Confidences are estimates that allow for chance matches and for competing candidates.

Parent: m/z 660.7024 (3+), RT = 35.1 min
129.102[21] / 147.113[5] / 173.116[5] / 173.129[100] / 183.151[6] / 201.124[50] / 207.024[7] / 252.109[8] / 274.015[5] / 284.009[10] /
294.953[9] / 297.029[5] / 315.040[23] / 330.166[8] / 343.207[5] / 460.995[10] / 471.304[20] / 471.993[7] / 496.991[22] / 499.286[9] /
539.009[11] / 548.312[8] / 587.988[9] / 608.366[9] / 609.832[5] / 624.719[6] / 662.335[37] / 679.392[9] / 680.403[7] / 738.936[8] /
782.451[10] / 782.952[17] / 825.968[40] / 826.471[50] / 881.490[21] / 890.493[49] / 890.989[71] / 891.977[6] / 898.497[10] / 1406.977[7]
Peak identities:
mz,ion
147.113,y1+ +K
471.304,y4+ +PRA
608.366,y5+ +H
738.936,y13++
782.451,y14++ +S
825.968,y15++ +S
890.493,y16++ +E
201.124,b2+ +SL
330.166,b3+ +E
129.102,y1-H2O+
881.490,y16-H2O++
173.129,a2+
782.952,y14++ 13C
826.471,y15++ 13C
890.989,y16++ 13C
Best hit: SLESSQTDLKLVAHPRAK
Confidence: fairly high
Molecular formula: C85H146N26O28; Error: +2.7 ppm; Matched intensity: 66%; Cleavages seen: 7 of 17; Protein: E3 SUMO-protein ligase ZBED1 (ZBED1, O96006); Neutral mass: 1979.085 Da

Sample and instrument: The material is from Homo sapiens. The peptides result from digestion with trypsin. Ion dissociation was performed by HCD.